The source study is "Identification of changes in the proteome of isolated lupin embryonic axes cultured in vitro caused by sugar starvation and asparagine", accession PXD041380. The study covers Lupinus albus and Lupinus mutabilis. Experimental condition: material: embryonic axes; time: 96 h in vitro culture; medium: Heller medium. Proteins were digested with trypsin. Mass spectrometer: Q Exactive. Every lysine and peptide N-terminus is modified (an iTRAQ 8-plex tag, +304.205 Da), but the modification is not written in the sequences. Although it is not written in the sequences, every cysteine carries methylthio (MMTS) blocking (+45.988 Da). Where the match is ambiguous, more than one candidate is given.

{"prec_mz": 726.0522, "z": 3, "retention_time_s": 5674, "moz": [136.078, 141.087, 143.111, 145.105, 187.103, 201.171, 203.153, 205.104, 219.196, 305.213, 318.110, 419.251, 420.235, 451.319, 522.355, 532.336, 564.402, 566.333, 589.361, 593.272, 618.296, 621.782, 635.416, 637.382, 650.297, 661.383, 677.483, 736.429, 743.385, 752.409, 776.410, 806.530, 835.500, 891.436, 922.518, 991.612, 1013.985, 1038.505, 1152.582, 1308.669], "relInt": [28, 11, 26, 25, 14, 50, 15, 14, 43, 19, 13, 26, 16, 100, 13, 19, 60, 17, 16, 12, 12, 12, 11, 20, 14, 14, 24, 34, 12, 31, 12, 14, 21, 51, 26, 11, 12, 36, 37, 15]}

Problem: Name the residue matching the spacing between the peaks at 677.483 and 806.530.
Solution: Subtraction gives 129.047, which matches the residue mass of glutamate (E) (129.043).

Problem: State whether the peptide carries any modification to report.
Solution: Yes, it carries oxidation on M7.

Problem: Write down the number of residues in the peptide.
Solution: The peptide is 14 residues long.

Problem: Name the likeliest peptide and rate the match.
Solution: DLQDDFM[+15.9949]GGAEIIK
Certainty: 99%
Other possibilities: nothing close

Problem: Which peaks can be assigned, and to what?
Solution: 451.319 (y(1)), 564.402 (y(2)), 677.483 (y(3)), 806.530 (y(4)), 991.612 (y(7)), 661.383 (b(3)), 776.410 (b(4)), 891.436 (b(5)), 1038.505 (b(6)), 305.213 (tag ion)